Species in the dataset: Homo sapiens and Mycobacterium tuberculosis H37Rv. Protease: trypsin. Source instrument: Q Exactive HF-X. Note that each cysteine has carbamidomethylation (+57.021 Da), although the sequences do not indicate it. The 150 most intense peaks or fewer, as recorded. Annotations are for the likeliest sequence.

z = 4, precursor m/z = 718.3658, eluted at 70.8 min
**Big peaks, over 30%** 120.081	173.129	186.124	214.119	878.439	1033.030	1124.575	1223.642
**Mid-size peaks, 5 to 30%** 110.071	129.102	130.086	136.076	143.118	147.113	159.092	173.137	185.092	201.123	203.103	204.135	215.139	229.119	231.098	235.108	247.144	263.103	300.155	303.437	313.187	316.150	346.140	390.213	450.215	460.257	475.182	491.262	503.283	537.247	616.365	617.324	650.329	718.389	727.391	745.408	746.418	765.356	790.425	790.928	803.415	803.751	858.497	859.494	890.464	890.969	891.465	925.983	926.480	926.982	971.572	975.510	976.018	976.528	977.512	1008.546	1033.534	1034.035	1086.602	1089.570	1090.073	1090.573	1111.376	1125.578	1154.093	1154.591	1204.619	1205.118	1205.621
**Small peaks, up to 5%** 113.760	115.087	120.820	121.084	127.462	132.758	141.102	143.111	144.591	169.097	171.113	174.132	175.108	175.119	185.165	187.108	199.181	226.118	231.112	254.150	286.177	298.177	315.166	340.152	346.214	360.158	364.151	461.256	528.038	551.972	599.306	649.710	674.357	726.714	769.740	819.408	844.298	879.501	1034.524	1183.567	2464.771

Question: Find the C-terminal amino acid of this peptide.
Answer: The residue is lysine (K).

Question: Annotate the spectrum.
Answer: y1+ +K (147.113), y3+ +GW (390.213), y4+ +T (491.262), y10+ (1223.642), y13++ +KID (790.425), y15++ +AE (890.464), y16++ +A (925.983), y17++ +V (975.510), y18++ +D (1033.030), y19++ +L (1089.570), y19+++ (726.714), y20++ +E (1154.093), y21++ +T (1204.619), y21+++ (803.415), b2+ +SL (201.123), b3+ +D (316.150), y1-H2O+ (129.102), y1-NH3+ (130.086), a2+ (173.129), internal-DFT-H2O (346.140), internal-DFT (364.151), imm F (120.081), imm W (159.092), imm F M+1 (121.084), a2+ M+1 (174.132), y13++ M+1 (790.928), y21+++ M+1 (803.751), y15++ M+1 (890.969), y15++ M+2 (891.465), y16++ M+1 (926.480), y16++ M+2 (926.982), y17++ M+1 (976.018), y17++ M+2 (976.528), y18++ M+1 (1033.534), y18++ M+2 (1034.035), y19++ M+1 (1090.073), y19++ M+2 (1090.573), y20++ M+1 (1154.591), y21++ M+1 (1205.118), y21++ M+2 (1205.621)

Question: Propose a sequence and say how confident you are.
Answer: {"SLDFTELDVAAEKIDRFMQAVTGWK": 0.95}
Probable second peptide in the scan: NVVFVIDISGSMR/2 at m/z 718.88, with y1+ (175.119), b2+ (214.119), b3+ (313.187), y4+ (450.215), b4+ (460.257), y5+ (537.247), y6+ (650.329), y7+ (765.356), y8+ (878.439), y9+ (977.512), y10+ (1124.575)